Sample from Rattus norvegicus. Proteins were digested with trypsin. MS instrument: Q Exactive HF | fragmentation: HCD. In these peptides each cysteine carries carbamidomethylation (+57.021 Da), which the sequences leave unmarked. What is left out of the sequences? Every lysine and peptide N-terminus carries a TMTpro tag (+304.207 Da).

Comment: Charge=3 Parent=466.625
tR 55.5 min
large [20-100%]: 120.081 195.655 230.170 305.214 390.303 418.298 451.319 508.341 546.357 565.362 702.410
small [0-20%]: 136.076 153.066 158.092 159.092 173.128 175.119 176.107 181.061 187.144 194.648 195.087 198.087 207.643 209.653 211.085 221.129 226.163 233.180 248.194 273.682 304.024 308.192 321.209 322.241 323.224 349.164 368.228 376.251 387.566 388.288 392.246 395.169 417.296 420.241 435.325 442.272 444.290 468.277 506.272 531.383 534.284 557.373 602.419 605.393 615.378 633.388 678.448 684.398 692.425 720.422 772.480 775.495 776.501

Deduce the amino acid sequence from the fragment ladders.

Precursor m/z 466.625, charge 3+, neutral mass 1396.853 Da.

y series, reading in from the C-terminus, initial value water plus a proton (19.018):
y1 451.319: +432.301 = K(+304.21)
y2 508.341: +57.022 = G
y3 565.362: +57.021 = G
y4 678.448: +113.086 = L/I
MH+ exceeds the last y ion by 719.41, corresponding to a gap (residues unknown)

b ladder from the N-terminus, baseline proton = 1.007:
b1 418.298: +417.291 = L/I with the terminal +304.21
b2 546.357: +128.059 = Q
b3 633.388: +87.031 = S
b4 720.422: +87.034 = S

The peptide IQSSLGGK is the match, with a theoretical mass of 1396.854 Da. Caveat: nothing in these steps tells L from I.

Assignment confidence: firm, 99%
Matched peaks:
- 226.163: y1++
- 305.214: tag ion
- 390.303: a1
- 418.298: b1
- 451.319: y1
- 508.341: y2
- 546.357: b2
- 565.362: y3
- 605.393: a3
- 615.378: b3-H2O
- 633.388: b3
- 678.448: y4
- 692.425: a4
- 702.410: b4-H2O
- 720.422: b4